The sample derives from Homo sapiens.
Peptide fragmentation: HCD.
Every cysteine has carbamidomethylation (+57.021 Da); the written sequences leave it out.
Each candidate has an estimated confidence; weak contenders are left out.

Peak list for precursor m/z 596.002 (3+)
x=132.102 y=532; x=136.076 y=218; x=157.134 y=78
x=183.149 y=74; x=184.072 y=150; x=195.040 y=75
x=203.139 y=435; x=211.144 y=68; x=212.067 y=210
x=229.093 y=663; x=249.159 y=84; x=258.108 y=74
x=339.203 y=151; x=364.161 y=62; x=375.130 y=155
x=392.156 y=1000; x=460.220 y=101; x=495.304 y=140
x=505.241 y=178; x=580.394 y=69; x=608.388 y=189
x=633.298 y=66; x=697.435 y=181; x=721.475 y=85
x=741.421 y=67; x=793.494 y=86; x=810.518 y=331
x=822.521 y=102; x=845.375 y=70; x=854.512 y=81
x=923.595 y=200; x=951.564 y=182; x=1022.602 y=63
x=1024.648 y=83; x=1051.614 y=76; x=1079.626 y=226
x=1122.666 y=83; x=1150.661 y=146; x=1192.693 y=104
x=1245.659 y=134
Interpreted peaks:
132.102 → y1 +L
203.139 → y2 +A
697.435 → y6
810.518 → y7 +L
923.595 → y8 +L
1024.648 → y9 +T
229.093 → b2 +NN
392.156 → b3 +Y
505.241 → b4 +I
633.298 → b5 +Q
1245.659 → b10
793.494 → y7-NH3
212.067 → b2-NH3
375.130 → b3-NH3
845.375 → b7-H2O
364.161 → a3
183.149 → internal PL-CO
211.144 → internal PL
258.108 → internal QE
339.203 → internal PLQ
495.304 → internal RPLQ
136.076 → immonium Y
ID: NNYIQETLLRPLQAL
Probability correct: 99%
Mods: none | Calculated monoisotopic mass: 1784.9785 Da | Explained intensity: 72% | Protein match: tRNA-uridine aminocarboxypropyltransferase 2 (DTWD2, Q8NBA8) | Organism: Homo sapiens | Observed mass: 1784.984 Da